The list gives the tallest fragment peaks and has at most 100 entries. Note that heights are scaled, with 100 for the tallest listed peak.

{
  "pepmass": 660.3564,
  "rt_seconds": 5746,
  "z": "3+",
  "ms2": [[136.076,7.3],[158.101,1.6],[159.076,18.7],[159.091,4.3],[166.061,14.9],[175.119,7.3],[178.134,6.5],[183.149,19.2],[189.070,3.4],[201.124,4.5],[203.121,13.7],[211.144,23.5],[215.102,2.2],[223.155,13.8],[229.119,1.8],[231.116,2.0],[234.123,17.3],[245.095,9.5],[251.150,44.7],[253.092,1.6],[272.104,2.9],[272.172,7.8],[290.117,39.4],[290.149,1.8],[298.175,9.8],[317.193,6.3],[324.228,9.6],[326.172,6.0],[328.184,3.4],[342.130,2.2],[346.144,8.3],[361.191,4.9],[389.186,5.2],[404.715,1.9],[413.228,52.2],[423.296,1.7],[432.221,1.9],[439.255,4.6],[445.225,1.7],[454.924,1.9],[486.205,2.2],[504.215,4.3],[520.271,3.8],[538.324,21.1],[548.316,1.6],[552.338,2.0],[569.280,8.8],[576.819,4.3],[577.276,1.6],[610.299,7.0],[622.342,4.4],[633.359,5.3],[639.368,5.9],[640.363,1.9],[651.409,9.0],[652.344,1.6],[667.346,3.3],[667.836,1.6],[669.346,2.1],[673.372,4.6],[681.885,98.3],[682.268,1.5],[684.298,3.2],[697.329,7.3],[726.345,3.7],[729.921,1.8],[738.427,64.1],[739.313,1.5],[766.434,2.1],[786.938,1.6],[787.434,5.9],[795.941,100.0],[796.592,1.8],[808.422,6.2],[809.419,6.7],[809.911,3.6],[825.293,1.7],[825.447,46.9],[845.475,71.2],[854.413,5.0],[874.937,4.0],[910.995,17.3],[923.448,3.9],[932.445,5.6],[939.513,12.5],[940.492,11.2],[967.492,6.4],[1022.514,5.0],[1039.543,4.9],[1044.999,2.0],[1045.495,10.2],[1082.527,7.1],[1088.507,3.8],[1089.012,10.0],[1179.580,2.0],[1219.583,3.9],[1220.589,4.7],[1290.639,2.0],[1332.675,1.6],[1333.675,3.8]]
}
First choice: TGMVDLPLIVDWPNRPR
Confidence: near certain, 99%
Calculated monoisotopic mass: 1978.0459 Da
Backbone bonds with an ion: 13 of 16
Protein match: Dual-specificity RNA pseudouridine synthase RluA (Pden_2804, A1B5U4)
Observed mass: 1978.047 Da
Marked peaks:
795.941 y13++
681.885 y11++
845.475 y14++
738.427 y12++
413.228 y6++
825.447 y6
290.117 b3
211.144 internal LP
538.324 internal PLIVD
183.149 internal LP-CO
159.076 b2
910.995 y15++
203.121 internal MV-CO
939.513 y16++
324.228 internal LPL
346.144 internal MVD
272.172 y2
175.119 y1
809.419 b8-H2O
808.422 y6-NH3
326.172 internal DLP
787.434 y13-NH3++
639.368 y5
633.359 y10++
389.186 b4
1022.514 y8-NH3
361.191 a4
1039.543 y8
439.255 internal DLPL
673.372 y11-NH3++
201.124 internal DL-CO
622.342 y5-NH3
576.819 y9++
159.091 imm W
504.215 b5
923.448 y7-NH3
520.271 y8++
328.184 internal VDL
189.070 internal GM
272.104 b3-H2O
215.102 internal VD
486.205 b5-H2O
231.116 internal MV
404.715 y6-NH3++
729.921 y12-NH3++
229.119 internal DL
423.296 internal PLIV
786.938 y13-H2O++
Likely co-fragmented peptide: LHPLSPEDMGQVLHDLGLDHDAAR [z=4] - b2 251.150, y3 317.193, y4 432.221, b5 548.316, y5 569.280, y8 854.413, y9 967.492, y10 1082.527, y11 1219.583

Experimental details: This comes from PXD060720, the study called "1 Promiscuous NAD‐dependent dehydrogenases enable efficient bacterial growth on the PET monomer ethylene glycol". Taxonomy: Paracoccus denitrificans SD1. Sample conditions: material: cells. Peptides were generated by digestion with trypsin. These are HCD spectra acquired on Orbitrap Exploris 480.